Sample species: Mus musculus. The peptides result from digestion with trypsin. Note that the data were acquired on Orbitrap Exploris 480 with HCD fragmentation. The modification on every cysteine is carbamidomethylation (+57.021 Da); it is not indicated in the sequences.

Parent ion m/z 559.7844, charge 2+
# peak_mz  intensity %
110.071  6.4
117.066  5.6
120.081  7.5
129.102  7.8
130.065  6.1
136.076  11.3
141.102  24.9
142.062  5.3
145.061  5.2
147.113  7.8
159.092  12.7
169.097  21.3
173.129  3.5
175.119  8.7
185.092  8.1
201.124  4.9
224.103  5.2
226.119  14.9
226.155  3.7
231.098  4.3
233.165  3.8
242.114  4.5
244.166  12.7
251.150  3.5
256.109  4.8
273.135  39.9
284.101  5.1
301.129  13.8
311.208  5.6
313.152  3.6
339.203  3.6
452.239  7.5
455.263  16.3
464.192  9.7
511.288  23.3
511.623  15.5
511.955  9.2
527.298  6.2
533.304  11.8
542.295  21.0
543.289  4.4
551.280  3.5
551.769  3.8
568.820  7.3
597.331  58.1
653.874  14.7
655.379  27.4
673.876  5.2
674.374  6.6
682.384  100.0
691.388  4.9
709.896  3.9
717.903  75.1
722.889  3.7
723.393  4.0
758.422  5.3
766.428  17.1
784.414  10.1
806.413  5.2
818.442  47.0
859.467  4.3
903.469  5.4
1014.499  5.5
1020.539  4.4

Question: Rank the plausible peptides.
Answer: NWYISPNPK
Probability correct: 99%

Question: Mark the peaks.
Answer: y1 (147.113); y2 (244.166); y4 (455.263); y5 (542.295); y6 (655.379); y7 (818.442); b2 (301.129); b3 (464.192); y1-H2O (129.102); y2-H2O (226.155); b2-NH3 (284.101); a2 (273.135); imm(Y) (136.076); imm(W) (159.092)

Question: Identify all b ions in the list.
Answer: b2 and b3.

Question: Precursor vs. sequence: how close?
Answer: The error is -1.2 ppm, given a calculated m/z of 559.7851.

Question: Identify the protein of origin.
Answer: Collagen alpha-1(I) chain (Col1a1, P11087), residues 1300 to 1308.